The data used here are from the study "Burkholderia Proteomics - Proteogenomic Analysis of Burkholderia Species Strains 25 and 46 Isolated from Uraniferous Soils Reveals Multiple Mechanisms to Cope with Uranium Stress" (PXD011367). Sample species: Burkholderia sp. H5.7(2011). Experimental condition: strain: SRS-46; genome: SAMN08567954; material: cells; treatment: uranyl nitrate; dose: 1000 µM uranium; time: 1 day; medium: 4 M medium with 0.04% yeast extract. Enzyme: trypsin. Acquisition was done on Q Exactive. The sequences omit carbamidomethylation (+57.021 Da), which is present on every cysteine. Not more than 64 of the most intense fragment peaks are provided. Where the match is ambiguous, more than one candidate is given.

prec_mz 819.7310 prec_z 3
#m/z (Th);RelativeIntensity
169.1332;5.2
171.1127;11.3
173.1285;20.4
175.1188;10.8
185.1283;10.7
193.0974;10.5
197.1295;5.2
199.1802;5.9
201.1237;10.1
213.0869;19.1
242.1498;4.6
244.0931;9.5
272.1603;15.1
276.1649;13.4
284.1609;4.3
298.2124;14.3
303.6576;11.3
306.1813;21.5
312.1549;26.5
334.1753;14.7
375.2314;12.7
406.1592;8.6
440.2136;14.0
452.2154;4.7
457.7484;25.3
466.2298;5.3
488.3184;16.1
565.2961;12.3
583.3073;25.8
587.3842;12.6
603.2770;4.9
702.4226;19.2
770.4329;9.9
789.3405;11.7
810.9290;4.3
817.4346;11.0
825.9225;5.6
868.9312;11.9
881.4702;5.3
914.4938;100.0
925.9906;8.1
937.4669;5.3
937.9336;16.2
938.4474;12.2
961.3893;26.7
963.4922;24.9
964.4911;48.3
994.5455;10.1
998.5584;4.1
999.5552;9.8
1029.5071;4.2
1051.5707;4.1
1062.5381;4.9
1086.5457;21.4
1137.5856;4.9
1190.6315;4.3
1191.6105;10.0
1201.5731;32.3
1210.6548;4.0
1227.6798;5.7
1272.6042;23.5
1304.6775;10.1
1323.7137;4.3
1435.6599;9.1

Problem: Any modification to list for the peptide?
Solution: No, none.

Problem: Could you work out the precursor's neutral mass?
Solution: Neutral mass: 2456.171 Da; formula: (m/z − 1.00728) × 3.

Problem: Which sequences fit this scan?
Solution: GITPDVPVDQYADGDPDDVLVTR (prob. 0.99)

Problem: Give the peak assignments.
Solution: 175.1188 y1+ +R, 276.1649 y2+ +T, 375.2314 y3+ +V, 488.3184 y4+ +L, 587.3842 y5+ +V, 702.4226 y6+ +D, 817.4346 y7+ +D, 914.4938 y8+ +P, 457.7484 y8++, 1029.5071 y9+ +D, 1086.5457 y10+ +G, 1201.5731 y11+ +D, 1272.6042 y12+ +A, 1435.6599 y13+ +Y, 937.9336 y17++, 171.1127 b2+ +GI, 272.1603 b3+ +T, 583.3073 b6+ +PDV, 466.2298 b5-H2O+, 565.2961 b6-H2O+, 169.1332 VP-CO internal, 173.1285 VT-CO internal, 197.1295 VP internal, 201.1237 VT internal, 213.0869 PD internal, 244.0931 DQ internal, 312.1549 PDV internal, 440.2136 PVDQ internal, 603.2770 PVDQY internal

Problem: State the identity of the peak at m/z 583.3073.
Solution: The peak at m/z 583.3073 is assigned to b6+, which represents the first 6 residues (GITPDV), charge 1+.

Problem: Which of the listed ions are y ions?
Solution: y1, y2, y3, y4, y5, y6, y7, y8, y9, y10, y11, y12, y13 and y17.

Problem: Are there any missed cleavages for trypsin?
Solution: No, none.